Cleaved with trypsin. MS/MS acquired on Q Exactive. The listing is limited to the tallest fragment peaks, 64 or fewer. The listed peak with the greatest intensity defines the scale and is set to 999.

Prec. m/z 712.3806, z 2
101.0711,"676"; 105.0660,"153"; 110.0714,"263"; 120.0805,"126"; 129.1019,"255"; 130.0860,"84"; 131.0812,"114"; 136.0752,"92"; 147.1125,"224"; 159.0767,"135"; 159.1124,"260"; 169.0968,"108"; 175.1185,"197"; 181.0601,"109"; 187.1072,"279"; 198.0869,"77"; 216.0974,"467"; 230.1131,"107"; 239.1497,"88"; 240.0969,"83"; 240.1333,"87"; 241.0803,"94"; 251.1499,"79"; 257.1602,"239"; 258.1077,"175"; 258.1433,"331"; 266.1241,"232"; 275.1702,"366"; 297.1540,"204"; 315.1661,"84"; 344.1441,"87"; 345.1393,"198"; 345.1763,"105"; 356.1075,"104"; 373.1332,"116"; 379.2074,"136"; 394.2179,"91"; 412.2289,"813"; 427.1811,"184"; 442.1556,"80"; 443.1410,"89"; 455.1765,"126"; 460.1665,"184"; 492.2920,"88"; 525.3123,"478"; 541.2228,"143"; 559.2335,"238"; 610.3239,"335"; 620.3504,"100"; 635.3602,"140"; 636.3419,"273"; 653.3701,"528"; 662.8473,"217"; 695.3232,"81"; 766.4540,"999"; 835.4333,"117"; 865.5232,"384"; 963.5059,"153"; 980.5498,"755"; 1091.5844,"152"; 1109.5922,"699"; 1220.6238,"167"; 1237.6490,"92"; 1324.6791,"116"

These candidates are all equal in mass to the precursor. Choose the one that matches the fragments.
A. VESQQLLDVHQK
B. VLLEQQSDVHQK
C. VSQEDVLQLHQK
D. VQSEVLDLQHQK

Candidate C.

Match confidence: 0.99
Identified fragments: 147.11 [y(1)], 275.17 [y(2)], 412.23 [y(3)], 525.31 [y(4)], 653.37 [y(5)], 766.45 [y(6)], 865.52 [y(7)], 980.55 [y(8)], 1109.59 [y(9)], 1237.65 [y(10)], 1324.68 [y(11)], 662.85 [y(11)^2], 187.11 [b(2)], 315.17 [b(3)], 559.23 [b(5)], 129.10 [y(1)-H2O], 130.09 [y(1)-NH3], 257.16 [y(2)-H2O], 258.14 [y(2)-NH3], 394.22 [y(3)-H2O], 636.34 [y(5)-NH3], 1091.58 [y(9)-H2O], 1220.62 [y(10)-NH3], 610.32 [y(10)-H2O^2], 169.10 [b(2)-H2O], 297.15 [b(3)-H2O], 427.18 [b(4)-NH3], 541.22 [b(5)-H2O], 159.11 [a(2)], 198.09 [internal SQ-H2O], 216.10 [internal SQ], 230.11 [internal QE-CO], 240.10 [internal QE-H2O], 251.15 [internal LH], 258.11 [internal QE], 266.12 [internal HQ], 344.14 [internal EDV], 345.14 [internal SQE], 373.13 [internal QED], 379.21 [internal QLH], 460.17 [internal SQED], 492.29 [internal LQLH], 101.07 [imm(Q)], 110.07 [imm(H)]